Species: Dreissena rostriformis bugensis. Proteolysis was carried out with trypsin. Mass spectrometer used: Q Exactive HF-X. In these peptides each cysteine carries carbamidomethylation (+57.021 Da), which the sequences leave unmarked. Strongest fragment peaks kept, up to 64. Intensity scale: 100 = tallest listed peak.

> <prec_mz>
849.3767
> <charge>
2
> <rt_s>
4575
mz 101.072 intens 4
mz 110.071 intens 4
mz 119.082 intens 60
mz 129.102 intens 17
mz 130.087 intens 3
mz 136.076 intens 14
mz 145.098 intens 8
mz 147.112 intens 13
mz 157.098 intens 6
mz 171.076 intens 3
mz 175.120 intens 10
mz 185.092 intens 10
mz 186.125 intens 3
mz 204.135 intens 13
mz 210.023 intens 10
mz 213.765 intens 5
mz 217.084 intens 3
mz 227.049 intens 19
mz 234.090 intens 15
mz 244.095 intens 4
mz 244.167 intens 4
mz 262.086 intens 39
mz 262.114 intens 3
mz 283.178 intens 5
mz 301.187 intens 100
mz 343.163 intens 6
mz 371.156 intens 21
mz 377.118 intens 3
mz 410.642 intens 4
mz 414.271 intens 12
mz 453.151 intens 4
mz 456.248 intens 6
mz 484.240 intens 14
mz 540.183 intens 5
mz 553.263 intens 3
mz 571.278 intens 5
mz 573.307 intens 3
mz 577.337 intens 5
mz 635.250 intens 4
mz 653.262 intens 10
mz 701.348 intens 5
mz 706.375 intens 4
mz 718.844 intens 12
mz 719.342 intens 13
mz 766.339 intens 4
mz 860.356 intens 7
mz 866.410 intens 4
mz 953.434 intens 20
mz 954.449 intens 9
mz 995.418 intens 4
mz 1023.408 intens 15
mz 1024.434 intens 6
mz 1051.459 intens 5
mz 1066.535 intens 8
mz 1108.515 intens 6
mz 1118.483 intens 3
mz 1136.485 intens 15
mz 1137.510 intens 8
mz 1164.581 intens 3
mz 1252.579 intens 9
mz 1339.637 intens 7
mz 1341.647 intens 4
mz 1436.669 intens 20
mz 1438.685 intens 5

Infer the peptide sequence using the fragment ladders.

The precursor appears at m/z 849.3767 with charge 2+; its neutral mass is 1696.739 Da.

y ladder from the C-terminus, baseline water + proton = 19.018:
y1 147.112: +128.094 = K
y2 204.135: +57.023 = G
y3 301.187: +97.052 = P
y4 414.271: +113.084 = L/I
y5 577.337: +163.066 = Y
y6 706.375: +129.038 = E
y7 866.410: +160.035 = C(+57.02)
y8 953.434: +87.024 = S
y9 1066.535: +113.101 = L/I
y 1252.579: +186.044 = a gap (residues unknown)
y 1436.669: +184.090 = tentatively P + S, order unknown
The last y ion falls 261.08 short of MH+, which corresponds to tentatively C(+57.02) + T, or M(+15.99) + N, order unknown

Sequence with mass gaps: [261.08 Da][184.090 Da][186.044 Da]LSCEYLPGK. Read L as L or I.

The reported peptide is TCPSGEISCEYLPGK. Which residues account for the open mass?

261.08: TC(+57.02), 261.078 by calculation
184.090: PS, 184.085 by calculation
186.044: GE, 186.064 by calculation
The peptide's calculated mass is 1696.744 Da.

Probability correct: 0.99
Peak annotations:
301.19 → y(3)
262.09 → b(2)
371.16 → internal PSGE
953.43 → y(8)
1436.67 → y(13)
129.10 → y(1)-H2O
234.09 → a(2)
136.08 → Y immonium
484.24 → internal PSGEI
204.14 → y(2)
719.34 → y(13)²⁺ 13C
147.11 → y(1)
414.27 → y(4)
718.84 → y(13)²⁺
185.09 → internal PS
1252.58 → y(11)
1066.54 → y(9)
1339.64 → y(12)
157.10 → internal PS-CO
283.18 → y(3)-H2O
577.34 → y(5)
706.38 → y(6)
866.41 → y(7)
186.13 → y(2)-H2O
130.09 → y(1)-NH3